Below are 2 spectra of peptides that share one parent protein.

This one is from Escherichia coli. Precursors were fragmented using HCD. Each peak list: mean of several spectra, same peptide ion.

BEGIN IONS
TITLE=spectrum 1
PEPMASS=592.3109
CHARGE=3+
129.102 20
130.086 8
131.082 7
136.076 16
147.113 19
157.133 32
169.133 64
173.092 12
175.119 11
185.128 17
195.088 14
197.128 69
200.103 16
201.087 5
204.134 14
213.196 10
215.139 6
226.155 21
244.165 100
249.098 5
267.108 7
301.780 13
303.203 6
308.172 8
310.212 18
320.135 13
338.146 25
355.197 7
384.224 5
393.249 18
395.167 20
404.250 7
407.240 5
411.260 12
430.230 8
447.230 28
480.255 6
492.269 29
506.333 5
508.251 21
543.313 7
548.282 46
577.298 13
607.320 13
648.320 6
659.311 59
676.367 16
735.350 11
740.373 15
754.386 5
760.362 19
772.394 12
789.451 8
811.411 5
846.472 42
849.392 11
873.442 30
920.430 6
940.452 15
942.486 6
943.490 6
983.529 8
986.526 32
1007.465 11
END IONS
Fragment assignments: 147.113 -> y1 +K | 204.134 -> y2 +G | 303.203 -> y3 +V | 404.250 -> y4 +T | 648.320 -> y6 +DE | 735.350 -> y7 +S | 849.392 -> y8 +N | 920.430 -> y9 +A | 1007.465 -> y10 +S | 185.128 -> b2 +AI | 384.224 -> b4 +AQ | 129.102 -> y1-H2O | 130.086 -> y1-NH3 | 157.133 -> a2
Assignment: AIAQVGTI(me)SANSDETVGK - almost certain

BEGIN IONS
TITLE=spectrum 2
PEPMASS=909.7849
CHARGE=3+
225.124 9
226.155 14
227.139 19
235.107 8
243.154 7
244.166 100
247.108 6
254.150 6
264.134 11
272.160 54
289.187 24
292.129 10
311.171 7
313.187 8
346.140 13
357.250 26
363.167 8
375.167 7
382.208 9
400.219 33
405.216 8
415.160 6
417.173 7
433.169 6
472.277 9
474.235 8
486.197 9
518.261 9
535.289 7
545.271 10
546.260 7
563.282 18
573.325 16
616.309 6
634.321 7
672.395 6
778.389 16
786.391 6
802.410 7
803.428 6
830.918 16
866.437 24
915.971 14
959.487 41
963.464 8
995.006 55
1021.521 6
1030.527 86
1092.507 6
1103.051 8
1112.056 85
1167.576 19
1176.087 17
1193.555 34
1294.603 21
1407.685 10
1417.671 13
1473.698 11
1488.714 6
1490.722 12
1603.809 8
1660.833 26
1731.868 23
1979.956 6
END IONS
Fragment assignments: 244.166 -> y2 +PK | 357.250 -> y3 +L | 472.277 -> y4 +D | 573.325 -> y5 +T | 672.395 -> y6 +V | 803.428 -> y7 +M | 1193.555 -> y10 +T(cam)EC | 1294.603 -> y11 +T | 1407.685 -> y12 +I | 272.160 -> b3 +SAL | 400.219 -> b4 +Q | 563.282 -> b5 +Y | 634.321 -> b6 +A | 226.155 -> y2-H2O | 227.139 -> y2-NH3 | 959.487 -> y17-H2O^2 | 254.150 -> b3-H2O | 382.208 -> b4-H2O | 545.271 -> b5-H2O | 546.260 -> b5-NH3 | 616.309 -> b6-H2O | 535.289 -> a5 | 235.107 -> int(YA) | 264.134 -> int(QY-CO) | 292.129 -> int(QY) | 313.187 -> int(ALQ) | 363.167 -> int(QYA) | 405.216 -> int(LQY)
Assignment: SALQYAASVAGLM(cam)ITT(cam)ECMVTDLPK - almost certain

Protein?
Chaperonin GroEL (groEL, P0A6F5).

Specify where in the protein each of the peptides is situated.
AIAQVGTISANSDETVGK (143-160), SALQYAASVAGLMITTECMVTDLPK (502-526).

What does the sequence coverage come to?
They cover 43 of 548 residues (8%).